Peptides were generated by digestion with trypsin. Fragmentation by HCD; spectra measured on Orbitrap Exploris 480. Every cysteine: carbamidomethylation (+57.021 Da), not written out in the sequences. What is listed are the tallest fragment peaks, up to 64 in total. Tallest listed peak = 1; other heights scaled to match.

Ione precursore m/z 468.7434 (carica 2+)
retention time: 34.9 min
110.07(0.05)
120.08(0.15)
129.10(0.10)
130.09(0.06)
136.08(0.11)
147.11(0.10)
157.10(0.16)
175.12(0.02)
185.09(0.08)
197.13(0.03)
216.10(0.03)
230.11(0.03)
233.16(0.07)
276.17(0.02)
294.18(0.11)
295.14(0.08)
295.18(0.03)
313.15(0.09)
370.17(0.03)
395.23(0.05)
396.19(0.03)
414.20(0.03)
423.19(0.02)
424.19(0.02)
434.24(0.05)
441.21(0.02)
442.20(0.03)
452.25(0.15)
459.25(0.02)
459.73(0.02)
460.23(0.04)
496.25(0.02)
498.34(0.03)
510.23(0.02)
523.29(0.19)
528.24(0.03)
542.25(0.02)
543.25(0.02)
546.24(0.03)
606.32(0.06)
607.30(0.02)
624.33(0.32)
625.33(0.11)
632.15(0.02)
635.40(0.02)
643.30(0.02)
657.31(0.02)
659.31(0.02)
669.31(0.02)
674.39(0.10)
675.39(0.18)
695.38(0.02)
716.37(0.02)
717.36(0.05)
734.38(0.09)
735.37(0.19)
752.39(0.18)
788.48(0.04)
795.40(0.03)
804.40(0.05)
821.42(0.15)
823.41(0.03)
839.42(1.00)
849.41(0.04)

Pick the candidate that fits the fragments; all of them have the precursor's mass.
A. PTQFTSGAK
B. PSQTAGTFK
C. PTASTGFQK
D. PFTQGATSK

Answer B: PSQTAGTFK. The counts of b and y ions that match are 2 for A, 13 for B, 2 for C and 2 for D.

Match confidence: 99%
Peak identities: 147.11: y1, 294.18: y2, 395.23: y3, 452.25: y4, 523.29: y5, 624.33: y6, 752.39: y7, 839.42: y8, 185.09: b2, 313.15: b3, 414.20: b4, 542.25: b6, 643.30: b7, 129.10: y1-H2O, 130.09: y1-NH3, 276.17: y2-H2O, 434.24: y4-H2O, 606.32: y6-H2O, 734.38: y7-H2O, 735.37: y7-NH3, 821.42: y8-H2O, 295.14: b3-H2O, 396.19: b4-H2O, 157.10: a2, 459.73: precursor-H2O 2+, 460.23: precursor-NH3 2+, 216.10: internal SQ, 230.11: internal QT, 120.08: immonium F